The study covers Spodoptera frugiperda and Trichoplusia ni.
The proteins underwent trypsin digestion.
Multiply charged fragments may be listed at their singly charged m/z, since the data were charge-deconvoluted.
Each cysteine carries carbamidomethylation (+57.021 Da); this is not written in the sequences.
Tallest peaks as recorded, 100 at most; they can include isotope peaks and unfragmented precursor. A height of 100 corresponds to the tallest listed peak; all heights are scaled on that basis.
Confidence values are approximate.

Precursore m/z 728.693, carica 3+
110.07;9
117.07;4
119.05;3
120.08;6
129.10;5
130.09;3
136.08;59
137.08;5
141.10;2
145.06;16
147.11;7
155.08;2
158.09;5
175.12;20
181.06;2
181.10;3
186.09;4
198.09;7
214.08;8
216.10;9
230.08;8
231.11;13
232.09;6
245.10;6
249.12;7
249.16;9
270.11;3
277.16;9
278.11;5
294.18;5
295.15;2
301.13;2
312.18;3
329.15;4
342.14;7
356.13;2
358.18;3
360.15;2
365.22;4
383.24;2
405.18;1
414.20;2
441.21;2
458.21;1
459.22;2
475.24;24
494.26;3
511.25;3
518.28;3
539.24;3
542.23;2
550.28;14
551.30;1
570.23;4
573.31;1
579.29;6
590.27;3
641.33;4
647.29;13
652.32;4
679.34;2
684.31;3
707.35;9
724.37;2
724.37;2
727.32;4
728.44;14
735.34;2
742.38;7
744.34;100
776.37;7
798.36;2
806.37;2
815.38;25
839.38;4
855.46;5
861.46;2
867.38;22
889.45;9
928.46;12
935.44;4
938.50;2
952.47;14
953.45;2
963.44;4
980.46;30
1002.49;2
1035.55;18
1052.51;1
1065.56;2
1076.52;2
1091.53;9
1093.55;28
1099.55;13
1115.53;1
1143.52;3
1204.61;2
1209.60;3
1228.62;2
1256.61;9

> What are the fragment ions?
- 175.12: y1 +R
- 312.18: y2 +H
- 475.24: y3 +Y
- 590.27: y4 +D
- 647.29: y5 +G
- 744.34: y6 +P
- 815.38: y7 +A
- 928.46: y8 +L
- 1091.53: y9 +Y
- 1204.61: y10 +I
- 230.08: b2 +DN
- 329.15: b3 +V
- 579.29: b5 +LH
- 707.35: b6 +Q
- 867.38: b7 +C
- 980.46: b8 +I
- 1093.55: b9 +I
- 1256.61: b10 +Y
- 158.09: y1-NH3
- 295.15: y2-NH3
- 458.21: y3-NH3
- 798.36: y7-NH3
- 963.44: b8-NH3
- 1076.52: b9-NH3
- 551.30: a5
- 839.38: a7
- 952.47: a8
- 1065.56: a9
- 1228.62: a10
- 155.08: internal-PG
- 249.16: internal-IY-CO
- 270.11: internal-PGD
- 277.16: internal-IY
- 301.13: internal-YH
- 539.24: internal-LHQC
- 570.23: internal-PGDYH
- 110.07: imm(H)
- 136.08: imm(Y)
- 137.08: imm(Y) 13C

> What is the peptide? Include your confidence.
1. DNVLHQCIIYLAPGDYHR | almost certain